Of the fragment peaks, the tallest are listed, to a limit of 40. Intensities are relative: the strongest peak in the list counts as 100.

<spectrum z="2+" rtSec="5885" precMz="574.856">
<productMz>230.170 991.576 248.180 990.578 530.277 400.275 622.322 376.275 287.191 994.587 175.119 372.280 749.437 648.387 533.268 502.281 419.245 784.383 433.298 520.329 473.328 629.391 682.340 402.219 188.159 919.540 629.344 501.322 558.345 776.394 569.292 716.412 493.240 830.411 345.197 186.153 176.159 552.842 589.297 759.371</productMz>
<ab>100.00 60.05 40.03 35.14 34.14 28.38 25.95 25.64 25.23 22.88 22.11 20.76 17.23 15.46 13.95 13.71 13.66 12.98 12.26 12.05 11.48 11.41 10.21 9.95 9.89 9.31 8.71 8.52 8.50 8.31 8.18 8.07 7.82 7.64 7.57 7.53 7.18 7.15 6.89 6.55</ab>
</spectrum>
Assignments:
230.170,tag ion
287.191,b1
372.280,a2
376.275,y1
400.275,b2
433.298,y2
473.328,a3
501.322,b3
520.329,y3
558.345,b4
648.387,y5
716.412,b6
749.437,y6
Best hit: (+229.16)-GLTGASGK(+229.16) - 99%
Intensity explained: 41%; Bond coverage: 7 of 7; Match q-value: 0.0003; Source protein: Thiol S-methyltransferase TMT1B (TMT1B, Q6UX53); Position in protein: 64-71

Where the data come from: The sample was prepared from Homo sapiens. Recorded for this sample: material: lung tissue; clinical group: never-smoker lung adenocarcinoma without EGFR or ALK alteration; extract: tryptic peptides, high-pH reversed-phase fraction, global proteome; fraction: 11. Digestion enzyme: trypsin. The mass spectrometer used was Q Exactive, with HCD as the fragmentation method.